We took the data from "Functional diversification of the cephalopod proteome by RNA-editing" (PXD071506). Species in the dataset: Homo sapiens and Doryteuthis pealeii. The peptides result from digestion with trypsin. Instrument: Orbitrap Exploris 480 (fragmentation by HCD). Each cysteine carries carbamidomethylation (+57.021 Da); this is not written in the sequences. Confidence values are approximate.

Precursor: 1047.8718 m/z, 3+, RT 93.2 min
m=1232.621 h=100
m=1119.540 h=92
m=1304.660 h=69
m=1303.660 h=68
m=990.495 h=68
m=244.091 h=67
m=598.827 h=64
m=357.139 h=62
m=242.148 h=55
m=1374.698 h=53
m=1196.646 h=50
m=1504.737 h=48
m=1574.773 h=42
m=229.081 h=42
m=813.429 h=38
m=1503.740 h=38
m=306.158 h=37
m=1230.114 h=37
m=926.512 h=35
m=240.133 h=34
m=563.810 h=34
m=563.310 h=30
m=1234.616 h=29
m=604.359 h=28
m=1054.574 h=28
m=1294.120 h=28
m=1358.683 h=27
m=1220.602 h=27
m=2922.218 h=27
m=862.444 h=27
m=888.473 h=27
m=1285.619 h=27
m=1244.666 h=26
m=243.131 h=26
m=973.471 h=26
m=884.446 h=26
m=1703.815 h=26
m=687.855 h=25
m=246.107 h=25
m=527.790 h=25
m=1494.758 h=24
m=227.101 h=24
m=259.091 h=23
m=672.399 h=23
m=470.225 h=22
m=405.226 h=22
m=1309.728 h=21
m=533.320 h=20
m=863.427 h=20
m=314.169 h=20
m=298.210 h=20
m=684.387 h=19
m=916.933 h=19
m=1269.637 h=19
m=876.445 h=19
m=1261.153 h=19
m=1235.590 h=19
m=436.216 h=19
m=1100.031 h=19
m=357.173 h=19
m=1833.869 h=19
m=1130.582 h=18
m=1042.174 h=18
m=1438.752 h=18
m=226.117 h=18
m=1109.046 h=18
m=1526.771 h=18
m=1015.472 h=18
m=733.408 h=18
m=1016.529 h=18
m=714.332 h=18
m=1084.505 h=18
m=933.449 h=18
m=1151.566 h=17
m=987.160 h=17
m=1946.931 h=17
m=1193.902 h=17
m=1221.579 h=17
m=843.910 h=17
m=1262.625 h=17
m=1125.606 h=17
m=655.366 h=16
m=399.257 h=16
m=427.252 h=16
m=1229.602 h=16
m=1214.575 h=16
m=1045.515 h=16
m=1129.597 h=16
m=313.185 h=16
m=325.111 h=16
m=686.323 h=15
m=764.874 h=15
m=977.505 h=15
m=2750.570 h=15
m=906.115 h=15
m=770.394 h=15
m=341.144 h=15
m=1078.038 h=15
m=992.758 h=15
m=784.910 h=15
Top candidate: LALEKEELQAALEEAEAALEQEEAKVMR
Estimated probability: 99%
Lower-ranked matches: nothing close
Modified residues: none | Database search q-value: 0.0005 | Protein match: Myosin heavy chain isoform C (MYH, G4V4Y8) | Residues: 1533-1560 | Precursor neutral mass: 3140.594 Da | Order taken from the database: L1-L3, M27-R28
Peak annotations: {"242.148": "internal LQ", "243.131": "internal LE", "259.091": "internal EE", "298.210": "b3", "306.158": "y2", "313.185": "internal LQA", "314.169": "internal ALE", "399.257": "a4", "405.226": "y3", "427.252": "b4", "527.790": "b9 2+", "533.320": "y4", "563.310": "b10 2+", "563.810": "b10 2+ M+1", "598.827": "b11 2+", "604.359": "y5", "655.366": "b12 2+", "684.387": "b6", "687.855": "y12 2+", "813.429": "b7", "862.444": "y7", "884.446": "b16 2+", "916.933": "y16 2+", "926.512": "b8", "973.471": "y17 2+", "990.495": "y8", "1054.574": "b9", "1100.031": "y20-NH3 2+", "1119.540": "y9", "1125.606": "b10", "1196.646": "b11", "1220.602": "y22-H2O 2+", "1229.602": "y22 2+", "1230.114": "y22 2+ M+1", "1232.621": "y10", "1285.619": "y23-NH3 2+", "1294.120": "y23 2+", "1303.660": "y11", "1304.660": "y11 M+1", "1309.728": "b12", "1374.698": "y12", "1503.740": "y13", "1504.737": "y13 M+1", "1574.773": "y14", "1703.815": "y15"}